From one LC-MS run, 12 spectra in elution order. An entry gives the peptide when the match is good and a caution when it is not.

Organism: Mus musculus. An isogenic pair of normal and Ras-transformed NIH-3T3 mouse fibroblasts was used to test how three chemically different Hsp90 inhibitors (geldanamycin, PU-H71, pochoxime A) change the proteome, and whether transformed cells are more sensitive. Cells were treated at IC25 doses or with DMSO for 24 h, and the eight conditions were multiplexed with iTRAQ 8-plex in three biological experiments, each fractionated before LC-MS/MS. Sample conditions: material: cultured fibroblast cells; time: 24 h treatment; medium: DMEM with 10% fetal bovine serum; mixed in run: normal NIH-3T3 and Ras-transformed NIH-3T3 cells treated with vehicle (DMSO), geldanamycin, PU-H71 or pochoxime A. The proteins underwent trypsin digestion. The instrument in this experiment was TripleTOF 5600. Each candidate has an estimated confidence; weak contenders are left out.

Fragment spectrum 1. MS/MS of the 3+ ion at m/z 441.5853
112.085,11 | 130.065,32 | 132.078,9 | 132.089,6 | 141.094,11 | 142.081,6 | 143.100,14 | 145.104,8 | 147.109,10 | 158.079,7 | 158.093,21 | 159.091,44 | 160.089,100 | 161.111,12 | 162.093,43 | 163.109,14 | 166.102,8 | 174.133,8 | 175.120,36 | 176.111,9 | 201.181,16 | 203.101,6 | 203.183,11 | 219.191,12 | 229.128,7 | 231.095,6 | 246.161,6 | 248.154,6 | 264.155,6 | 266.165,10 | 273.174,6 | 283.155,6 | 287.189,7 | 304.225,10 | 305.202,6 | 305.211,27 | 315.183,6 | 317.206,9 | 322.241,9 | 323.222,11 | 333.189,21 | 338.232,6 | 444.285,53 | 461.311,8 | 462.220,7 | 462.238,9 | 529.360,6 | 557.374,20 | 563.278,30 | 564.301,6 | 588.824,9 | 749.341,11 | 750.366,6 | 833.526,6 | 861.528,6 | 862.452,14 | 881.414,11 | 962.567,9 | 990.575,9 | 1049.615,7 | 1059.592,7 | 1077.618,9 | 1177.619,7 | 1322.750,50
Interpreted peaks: 158.093 = y1-NH3+; 159.091 = immonium W; 175.120 = y1+; 229.128 = y2-NH3+; 246.161 = y2+; 315.183 = y3-H2O+; 333.189 = y3+; 461.311 = b1+; 462.238 = y4+; 557.374 = b2-NH3+; 563.278 = y5+; 861.528 = b4+; 862.452 = y7+; 990.575 = b5+; 1049.615 = a6+; 1059.592 = b6-H2O+; 1077.618 = b6+; 1322.750 = p+
Match: [+304.2054]-RLWTESAR (confident, 99%)
Share of listed intensity explained: 34%
Backbone bonds with an ion: 6 of 7
From protein: Retinol dehydrogenase 13 (Rdh13, Q8CEE7)
Neutral mass: 1321.734 Da

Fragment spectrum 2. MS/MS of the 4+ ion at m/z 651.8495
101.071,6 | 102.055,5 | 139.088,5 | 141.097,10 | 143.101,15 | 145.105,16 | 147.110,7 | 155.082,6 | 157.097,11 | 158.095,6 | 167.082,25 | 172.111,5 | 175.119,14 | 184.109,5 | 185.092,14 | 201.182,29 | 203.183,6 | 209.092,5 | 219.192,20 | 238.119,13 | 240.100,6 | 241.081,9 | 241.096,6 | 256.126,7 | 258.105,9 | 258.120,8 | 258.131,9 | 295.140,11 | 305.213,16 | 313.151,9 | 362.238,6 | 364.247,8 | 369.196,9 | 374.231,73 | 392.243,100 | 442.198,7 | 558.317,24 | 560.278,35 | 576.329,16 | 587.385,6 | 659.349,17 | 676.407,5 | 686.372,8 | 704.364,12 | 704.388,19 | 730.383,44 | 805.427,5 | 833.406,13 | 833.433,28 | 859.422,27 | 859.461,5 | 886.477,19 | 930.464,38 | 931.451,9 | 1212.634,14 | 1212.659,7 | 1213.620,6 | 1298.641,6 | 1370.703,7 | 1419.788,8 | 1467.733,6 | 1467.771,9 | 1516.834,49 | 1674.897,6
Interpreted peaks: 101.071 = immonium Q; 102.055 = immonium E; 155.082 = int. PG; 157.097 = int. VG; 158.095 = y1-NH3+; 167.082 = int. PS-H2O; 175.119 = y1+; 185.092 = int. PS; 295.140 = int. PSQ-H2O; 305.213 = tag ion; 313.151 = int. PSQ; 364.247 = a1+; 392.243 = b1+; 558.317 = b3-H2O+; 560.278 = y5+; 576.329 = b3+; 587.385 = int. PGK[+304.2054]; 659.349 = y6+; 686.372 = b4-H2O+; 704.388 = b4+; 730.383 = y7+; 833.433 = b5+; 859.422 = y8+; 886.477 = y15++; 930.464 = y9+; 1419.788 = y11+; 1516.834 = y12+
Match: [+304.2054]-SPSQEPSAPGK[+304.2054]AEAVGEQAR (confident, 99%)
Share of listed intensity explained: 59%
Backbone bonds with an ion: 12 of 19
From protein: Eukaryotic translation initiation factor 3 subunit B (Eif3b, Q8JZQ9)
Neutral mass: 2603.369 Da

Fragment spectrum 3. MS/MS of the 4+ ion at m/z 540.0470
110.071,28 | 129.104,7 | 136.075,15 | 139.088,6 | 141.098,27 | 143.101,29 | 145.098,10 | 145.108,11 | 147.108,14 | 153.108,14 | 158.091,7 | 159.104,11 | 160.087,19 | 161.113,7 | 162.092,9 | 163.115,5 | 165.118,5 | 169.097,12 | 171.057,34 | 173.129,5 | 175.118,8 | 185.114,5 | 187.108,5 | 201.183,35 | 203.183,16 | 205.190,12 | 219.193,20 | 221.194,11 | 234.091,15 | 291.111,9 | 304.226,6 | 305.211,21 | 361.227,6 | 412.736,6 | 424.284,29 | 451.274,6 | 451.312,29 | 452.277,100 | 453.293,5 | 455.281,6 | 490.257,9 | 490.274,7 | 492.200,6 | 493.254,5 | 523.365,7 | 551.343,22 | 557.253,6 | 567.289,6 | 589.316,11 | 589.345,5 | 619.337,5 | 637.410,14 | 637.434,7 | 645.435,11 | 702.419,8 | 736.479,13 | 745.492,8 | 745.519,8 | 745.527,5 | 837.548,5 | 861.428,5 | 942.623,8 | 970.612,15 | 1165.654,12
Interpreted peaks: 110.071 = immonium H; 305.211 = tag ion; 424.284 = a1+; 451.312 = y1+; 452.277 = b1+; 551.343 = b2+; 637.410 = y3+; 736.479 = y4+
Match: [+304.2054]-FVPAEMGM[+15.9949]HTVSVK[+304.2054] (tentative, 60%) or [+304.2054]-FVPAEM[+15.9949]GMHTVSVK[+304.2054] (doubtful, 30%)
The doubt is over which residue is modified.
From protein: Filamin-A (Flna, Q8BTM8)
Neutral mass: 2156.159 Da

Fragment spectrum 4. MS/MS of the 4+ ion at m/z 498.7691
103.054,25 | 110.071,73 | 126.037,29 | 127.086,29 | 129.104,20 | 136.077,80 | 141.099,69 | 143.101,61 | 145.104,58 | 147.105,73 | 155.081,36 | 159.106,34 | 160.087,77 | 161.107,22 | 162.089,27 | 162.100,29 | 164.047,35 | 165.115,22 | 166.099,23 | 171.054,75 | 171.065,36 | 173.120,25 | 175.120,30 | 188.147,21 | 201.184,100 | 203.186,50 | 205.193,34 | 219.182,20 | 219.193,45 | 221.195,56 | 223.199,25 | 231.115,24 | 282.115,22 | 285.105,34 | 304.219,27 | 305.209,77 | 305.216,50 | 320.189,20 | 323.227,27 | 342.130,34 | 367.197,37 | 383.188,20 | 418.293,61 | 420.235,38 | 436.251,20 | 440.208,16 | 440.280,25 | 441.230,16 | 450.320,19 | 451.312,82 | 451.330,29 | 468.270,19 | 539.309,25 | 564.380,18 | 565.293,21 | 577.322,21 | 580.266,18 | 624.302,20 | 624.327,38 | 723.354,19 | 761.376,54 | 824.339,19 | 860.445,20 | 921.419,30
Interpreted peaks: 110.071 = immonium H; 136.077 = immonium Y; 305.209 = tag ion; 420.235 = b1+; 451.312 = y1+; 539.309 = a2+; 624.327 = b3+; 761.376 = b4+; 860.445 = b5+
Match: [+304.2054]-DFGHVQFVGSYK[+304.2054] (fairly confident, 90%)
Share of listed intensity explained: 21%
Backbone bonds with an ion: 5 of 11
From protein: EGF-like repeat and discoidin I-like domain-containing protein 3 (Edil3, O35474)
Neutral mass: 1991.047 Da

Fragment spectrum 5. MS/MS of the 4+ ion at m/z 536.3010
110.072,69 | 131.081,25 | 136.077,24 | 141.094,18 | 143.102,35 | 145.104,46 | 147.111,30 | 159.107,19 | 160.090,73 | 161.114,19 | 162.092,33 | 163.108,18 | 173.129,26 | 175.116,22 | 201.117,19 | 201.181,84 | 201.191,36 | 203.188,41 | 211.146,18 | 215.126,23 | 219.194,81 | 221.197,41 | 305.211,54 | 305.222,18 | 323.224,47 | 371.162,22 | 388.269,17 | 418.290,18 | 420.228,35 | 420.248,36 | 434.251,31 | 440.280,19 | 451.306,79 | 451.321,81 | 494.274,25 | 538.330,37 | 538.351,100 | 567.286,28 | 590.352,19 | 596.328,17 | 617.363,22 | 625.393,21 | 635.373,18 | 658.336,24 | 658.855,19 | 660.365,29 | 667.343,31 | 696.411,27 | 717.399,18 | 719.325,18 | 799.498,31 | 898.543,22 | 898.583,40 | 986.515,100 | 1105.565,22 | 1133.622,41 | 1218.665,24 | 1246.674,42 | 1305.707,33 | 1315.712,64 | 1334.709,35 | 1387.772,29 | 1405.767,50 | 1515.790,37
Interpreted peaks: 305.211 = tag ion; 434.251 = b1+; 451.321 = y1+; 538.351 = y2+; 658.855 = b9-NH3++; 660.365 = b3-NH3+; 696.411 = y4+; 986.515 = b6+; 1246.674 = b8+; 1315.712 = b9-H2O+; 1515.790 = b11-H2O+
Match: [+304.2054]-ESRPPDFLSISASK[+304.2054] (fairly confident, 90%)
Share of listed intensity explained: 26%
Backbone bonds with an ion: 6 of 13
From protein: HMG box transcription factor BBX (Bbx, Q8VBW5)
Neutral mass: 2141.175 Da

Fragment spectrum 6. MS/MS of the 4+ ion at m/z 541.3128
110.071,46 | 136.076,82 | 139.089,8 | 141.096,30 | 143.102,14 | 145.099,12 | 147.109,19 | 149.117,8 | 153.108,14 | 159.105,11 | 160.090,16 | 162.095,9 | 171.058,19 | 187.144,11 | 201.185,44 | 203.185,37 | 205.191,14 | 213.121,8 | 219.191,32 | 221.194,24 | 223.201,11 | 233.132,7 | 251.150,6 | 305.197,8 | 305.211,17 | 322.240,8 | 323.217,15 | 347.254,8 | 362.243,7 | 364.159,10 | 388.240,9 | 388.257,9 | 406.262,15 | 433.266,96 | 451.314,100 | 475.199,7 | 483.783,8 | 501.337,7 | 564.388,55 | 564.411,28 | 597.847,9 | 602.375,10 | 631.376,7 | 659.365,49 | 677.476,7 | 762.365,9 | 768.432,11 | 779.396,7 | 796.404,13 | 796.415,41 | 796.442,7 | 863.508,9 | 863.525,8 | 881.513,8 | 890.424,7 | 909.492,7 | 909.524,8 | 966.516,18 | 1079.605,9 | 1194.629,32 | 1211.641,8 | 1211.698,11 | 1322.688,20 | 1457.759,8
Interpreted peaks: 110.071 = immonium H; 136.076 = immonium Y; 305.211 = tag ion; 364.159 = int. PEH; 433.266 = b1+; 451.314 = y1+; 564.388 = y2+; 631.376 = a3+; 659.365 = b3+; 677.476 = y3+; 779.396 = b4-NH3+; 796.415 = b4+; 909.492 = b5+; 966.516 = b6+; 1079.605 = b7+; 1194.629 = b8+; 1322.688 = b9+
Match: [+304.2054]-QPEHLGLDQYIIK[+304.2054] (confident, 99%)
Share of listed intensity explained: 50%
Backbone bonds with an ion: 11 of 12
From protein: Calcium uptake protein 1, mitochondrial (Micu1, Q8VCX5)
Neutral mass: 2161.222 Da

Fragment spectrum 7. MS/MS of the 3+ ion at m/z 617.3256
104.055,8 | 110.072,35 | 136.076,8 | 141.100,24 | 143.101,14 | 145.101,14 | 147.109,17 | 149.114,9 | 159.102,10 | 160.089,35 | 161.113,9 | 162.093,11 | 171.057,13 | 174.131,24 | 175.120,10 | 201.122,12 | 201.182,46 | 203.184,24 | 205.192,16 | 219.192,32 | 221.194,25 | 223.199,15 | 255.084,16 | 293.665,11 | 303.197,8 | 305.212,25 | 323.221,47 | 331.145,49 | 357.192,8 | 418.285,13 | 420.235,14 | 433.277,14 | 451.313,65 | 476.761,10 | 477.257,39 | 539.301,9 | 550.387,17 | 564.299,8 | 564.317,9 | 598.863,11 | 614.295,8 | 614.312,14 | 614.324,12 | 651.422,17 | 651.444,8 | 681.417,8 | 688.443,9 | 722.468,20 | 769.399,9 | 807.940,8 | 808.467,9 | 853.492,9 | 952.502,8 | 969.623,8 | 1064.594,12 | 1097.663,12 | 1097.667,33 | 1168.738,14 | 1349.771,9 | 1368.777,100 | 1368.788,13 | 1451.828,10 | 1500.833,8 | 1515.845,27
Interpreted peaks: 104.055 = immonium M; 110.072 = immonium H; 175.120 = y1+; 305.212 = tag ion; 357.192 = y6++; 614.295 = y5+; 614.324 = y10++
Match: [+304.2054]-GGFGQVRMVTSHNR (fairly confident, 90%)
Share of listed intensity explained: 9%
Backbone bonds with an ion: 4 of 13
From protein: Dermatan-sulfate epimerase (Dse, Q8BLI4)
Neutral mass: 1848.955 Da

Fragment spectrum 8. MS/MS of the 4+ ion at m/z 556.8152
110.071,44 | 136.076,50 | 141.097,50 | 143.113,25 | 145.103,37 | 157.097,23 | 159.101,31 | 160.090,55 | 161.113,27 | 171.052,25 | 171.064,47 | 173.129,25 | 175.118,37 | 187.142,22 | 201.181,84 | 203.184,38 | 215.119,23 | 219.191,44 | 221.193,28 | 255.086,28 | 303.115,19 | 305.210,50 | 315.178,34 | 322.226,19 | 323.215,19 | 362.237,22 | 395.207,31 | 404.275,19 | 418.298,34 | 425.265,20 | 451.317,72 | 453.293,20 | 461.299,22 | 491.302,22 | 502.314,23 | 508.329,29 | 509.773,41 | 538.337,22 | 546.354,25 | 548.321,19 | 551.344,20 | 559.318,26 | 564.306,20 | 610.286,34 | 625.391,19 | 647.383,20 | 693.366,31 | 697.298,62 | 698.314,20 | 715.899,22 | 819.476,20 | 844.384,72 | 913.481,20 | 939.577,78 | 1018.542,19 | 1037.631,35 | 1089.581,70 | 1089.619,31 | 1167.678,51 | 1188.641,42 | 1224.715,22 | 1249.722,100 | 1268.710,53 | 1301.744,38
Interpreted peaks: 305.210 = tag ion; 418.298 = b1+; 451.317 = y1+; 509.773 = b6++; 625.391 = y3+; 1018.542 = b6+; 1089.581 = b7+; 1188.641 = b8+; 1301.744 = b9+
Match: [+304.2054]-LREDAEAVLAGAVSSK[+304.2054] (fairly confident, 90%)
Share of listed intensity explained: 17%
Backbone bonds with an ion: 7 of 15
From protein: Mitochondrial coenzyme A transporter SLC25A42 (Slc25a42, Q8R0Y8)
Neutral mass: 2223.232 Da

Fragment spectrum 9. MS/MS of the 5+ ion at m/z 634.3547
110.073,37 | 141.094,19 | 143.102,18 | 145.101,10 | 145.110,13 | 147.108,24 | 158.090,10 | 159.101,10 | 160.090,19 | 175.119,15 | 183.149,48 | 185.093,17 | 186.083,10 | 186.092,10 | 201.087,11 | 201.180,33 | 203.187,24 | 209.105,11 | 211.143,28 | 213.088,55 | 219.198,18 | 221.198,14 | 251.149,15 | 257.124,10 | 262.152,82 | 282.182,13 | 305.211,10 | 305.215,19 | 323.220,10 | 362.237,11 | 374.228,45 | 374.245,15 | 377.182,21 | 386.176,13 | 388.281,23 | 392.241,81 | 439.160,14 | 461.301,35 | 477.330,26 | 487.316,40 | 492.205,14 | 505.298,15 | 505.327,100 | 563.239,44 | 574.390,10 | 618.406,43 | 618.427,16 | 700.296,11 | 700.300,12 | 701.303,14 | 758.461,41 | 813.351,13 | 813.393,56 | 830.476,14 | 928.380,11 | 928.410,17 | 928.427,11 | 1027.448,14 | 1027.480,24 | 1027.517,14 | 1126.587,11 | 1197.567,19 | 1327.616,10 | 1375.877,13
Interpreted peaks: 110.073 = immonium H; 158.090 = y1-NH3+; 175.119 = y1+; 183.149 = int. IP-CO; 185.093 = int. PD-CO; 201.087 = int. EA; 209.105 = int. HA; 211.143 = int. IP; 213.088 = int. PD; 251.149 = int. LH; 257.124 = int. AGQ; 262.152 = y2+; 282.182 = int. PLA; 305.211 = tag ion; 377.182 = y3+; 392.241 = b1+; 477.330 = a2+; 487.316 = b2-H2O+; 492.205 = y4+; 505.327 = b2+; 563.239 = y5+; 618.406 = b3+; 700.300 = y6+; 813.393 = y7+; 928.410 = y8+; 1027.480 = y9+; 1197.567 = y11+; 1375.877 = b7+
Match: [+304.2054]-SLIPDIK[+304.2054]PLAGQEAVVDLHADDSR (confident, 99%)
Share of listed intensity explained: 59%
Backbone bonds with an ion: 14 of 23
From protein: Apoptotic chromatin condensation inducer in the nucleus (Acin1, Q9JIX8)
Neutral mass: 3166.737 Da

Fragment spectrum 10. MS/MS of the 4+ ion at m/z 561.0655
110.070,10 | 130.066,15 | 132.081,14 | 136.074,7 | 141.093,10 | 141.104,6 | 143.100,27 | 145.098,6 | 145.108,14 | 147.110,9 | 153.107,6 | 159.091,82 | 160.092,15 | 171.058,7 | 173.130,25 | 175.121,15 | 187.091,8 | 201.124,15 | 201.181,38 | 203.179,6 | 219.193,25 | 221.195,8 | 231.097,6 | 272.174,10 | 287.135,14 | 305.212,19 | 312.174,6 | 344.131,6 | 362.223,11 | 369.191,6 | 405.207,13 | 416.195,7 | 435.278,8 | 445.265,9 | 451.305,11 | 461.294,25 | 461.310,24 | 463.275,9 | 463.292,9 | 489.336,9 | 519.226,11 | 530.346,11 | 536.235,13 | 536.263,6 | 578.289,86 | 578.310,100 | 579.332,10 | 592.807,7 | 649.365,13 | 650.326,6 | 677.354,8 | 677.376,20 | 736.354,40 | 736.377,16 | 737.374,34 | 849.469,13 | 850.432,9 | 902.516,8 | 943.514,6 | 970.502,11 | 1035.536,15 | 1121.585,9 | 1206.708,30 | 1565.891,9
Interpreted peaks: 159.091 = immonium W; 160.092 = immonium W isotope; 175.121 = y1+; 287.135 = y2-NH3+; 305.212 = tag ion; 405.207 = y3+; 445.265 = b2-H2O+; 463.275 = b2+; 519.226 = y4-NH3+; 578.310 = b3+; 677.376 = b4+; 736.377 = y6+; 1035.536 = y8+; 1206.708 = b6+
Match: [+304.2054]-GTDVPK[+304.2054]WISIMTER (confident, 99%)
Share of listed intensity explained: 35%
Backbone bonds with an ion: 7 of 13
From protein: Annexin A2 (Anxa2, P07356)
Neutral mass: 2240.233 Da

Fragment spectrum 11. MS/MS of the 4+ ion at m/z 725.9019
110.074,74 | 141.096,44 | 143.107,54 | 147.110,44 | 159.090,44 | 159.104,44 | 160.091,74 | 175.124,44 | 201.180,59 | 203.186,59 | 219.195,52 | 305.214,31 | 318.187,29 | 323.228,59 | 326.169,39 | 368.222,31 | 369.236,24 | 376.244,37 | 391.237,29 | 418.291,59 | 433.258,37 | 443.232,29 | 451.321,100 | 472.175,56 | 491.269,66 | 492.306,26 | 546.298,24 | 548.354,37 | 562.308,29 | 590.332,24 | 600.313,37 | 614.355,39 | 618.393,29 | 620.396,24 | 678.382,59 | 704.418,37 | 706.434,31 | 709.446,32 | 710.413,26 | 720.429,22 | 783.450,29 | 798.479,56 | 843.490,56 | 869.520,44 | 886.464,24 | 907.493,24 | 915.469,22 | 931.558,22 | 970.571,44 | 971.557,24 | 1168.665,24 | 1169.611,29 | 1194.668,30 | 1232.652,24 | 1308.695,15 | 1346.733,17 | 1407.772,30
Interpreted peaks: 110.074 = immonium H; 159.090 = immonium W; 326.169 = int. PID; 368.222 = y3-NH3+; 376.244 = b1+; 391.237 = y8-NH3++; 491.269 = b2+; 614.355 = y6+; 709.446 = y7-H2O+; 710.413 = y7-NH3+; 798.479 = y8+; 843.490 = b5+; 869.520 = y9+; 915.469 = y18-H2O++; 970.571 = y10+; 1168.665 = b8+; 1194.668 = y12+; 1407.772 = b11+
Match: [+304.2054]-ADPVRPIDPAAWLSHTAALTGALPR (fairly confident, 90%)
Share of listed intensity explained: 33%
Backbone bonds with an ion: 10 of 24
From protein: Segment polarity protein dishevelled homolog DVL-1 (Dvl1, P51141)
Neutral mass: 2899.578 Da

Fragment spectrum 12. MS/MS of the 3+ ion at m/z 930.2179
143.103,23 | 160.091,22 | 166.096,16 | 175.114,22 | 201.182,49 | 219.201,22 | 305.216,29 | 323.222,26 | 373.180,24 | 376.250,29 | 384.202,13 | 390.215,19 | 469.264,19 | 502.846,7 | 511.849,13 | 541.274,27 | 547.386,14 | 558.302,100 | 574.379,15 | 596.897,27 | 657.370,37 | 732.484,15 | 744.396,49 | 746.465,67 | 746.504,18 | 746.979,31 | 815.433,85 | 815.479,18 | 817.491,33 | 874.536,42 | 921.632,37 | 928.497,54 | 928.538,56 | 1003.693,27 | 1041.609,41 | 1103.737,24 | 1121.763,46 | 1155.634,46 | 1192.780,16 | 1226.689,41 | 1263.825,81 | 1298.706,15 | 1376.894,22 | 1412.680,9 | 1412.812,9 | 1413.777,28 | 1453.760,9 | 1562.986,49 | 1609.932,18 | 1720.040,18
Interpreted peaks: 373.180 = y3-NH3+; 376.250 = b1+; 390.215 = y3+; 502.846 = b4-H2O++; 511.849 = b4++; 541.274 = y5-NH3+; 558.302 = y5+; 596.897 = b6++; 657.370 = y6+; 744.396 = y7+; 746.465 = b9++; 746.504 = int. K[+304.2054]ITV; 815.433 = y8+; 874.536 = b12++; 921.632 = b3+; 928.538 = y9+; 1041.609 = y10+; 1103.737 = b5-H2O+; 1121.763 = b5+; 1155.634 = y11+; 1192.780 = b6+; 1226.689 = y12+; 1263.825 = b7+; 1376.894 = b8+; 1562.986 = b10+
Match: [+304.2054]-AK[+304.2054]ITVAALDAANLLASVPASQR (confident, 99%)
Share of listed intensity explained: 64%
Backbone bonds with an ion: 17 of 21
From protein: Chondroitin sulfate proteoglycan 4 (Cspg4, Q8VHY0)
Neutral mass: 2787.632 Da